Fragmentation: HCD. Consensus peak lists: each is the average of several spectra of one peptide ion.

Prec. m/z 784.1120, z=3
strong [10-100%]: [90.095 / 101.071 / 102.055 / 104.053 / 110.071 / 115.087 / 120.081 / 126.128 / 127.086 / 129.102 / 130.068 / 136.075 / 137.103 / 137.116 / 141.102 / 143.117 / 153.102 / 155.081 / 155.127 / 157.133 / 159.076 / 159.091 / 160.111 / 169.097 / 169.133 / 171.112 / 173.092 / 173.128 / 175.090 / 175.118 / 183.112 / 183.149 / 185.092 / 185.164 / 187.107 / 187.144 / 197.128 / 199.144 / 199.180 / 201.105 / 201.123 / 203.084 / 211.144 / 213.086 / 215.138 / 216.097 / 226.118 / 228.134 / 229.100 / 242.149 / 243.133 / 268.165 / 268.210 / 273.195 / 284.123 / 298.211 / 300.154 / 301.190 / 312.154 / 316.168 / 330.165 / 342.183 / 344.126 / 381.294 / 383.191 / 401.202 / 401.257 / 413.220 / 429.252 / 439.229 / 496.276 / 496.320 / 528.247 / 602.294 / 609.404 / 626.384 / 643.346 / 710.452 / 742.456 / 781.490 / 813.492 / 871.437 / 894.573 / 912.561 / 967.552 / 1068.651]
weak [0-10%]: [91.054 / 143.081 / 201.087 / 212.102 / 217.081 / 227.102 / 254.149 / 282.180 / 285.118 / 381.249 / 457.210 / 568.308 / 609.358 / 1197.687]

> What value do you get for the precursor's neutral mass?
M = (m/z − 1.00728) × 3 = 2349.314 Da.

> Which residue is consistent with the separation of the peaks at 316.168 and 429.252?
A gap of 113.084 fits leucine or isoleucine (L/I), residue mass 113.084.

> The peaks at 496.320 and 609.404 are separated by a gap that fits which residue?
Taking the difference yields 113.084, in agreement with leucine or isoleucine (L/I), residue mass 113.084.

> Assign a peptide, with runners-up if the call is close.
MALIVDPMLATGGSVIATIDLLK[Label:13C(6)15N(2)], probability 0.99

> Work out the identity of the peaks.
104.053 (immonium M) | 137.116 (y1-18) | 155.127 (y1) | 175.090 (a2) | 203.084 (b2) | 216.097 (int(TGG)) | 268.210 (y2) | 298.211 (int(ALI)) | 312.154 (int(VDP)) | 316.168 (b3) | 330.165 (int(TID)) | 342.183 (int(PML)) | 344.126 (int(DPM)) | 381.294 (y3) | 401.202 (int(ATID)) | 401.257 (a4) | 413.220 (int(PMLA)) | 429.252 (b4) | 457.210 (int(DPML)) | 496.320 (y4) | 609.404 (y5) | 643.346 (b6) | 710.452 (y6) | 781.490 (y7) | 871.437 (b8) | 894.573 (y8)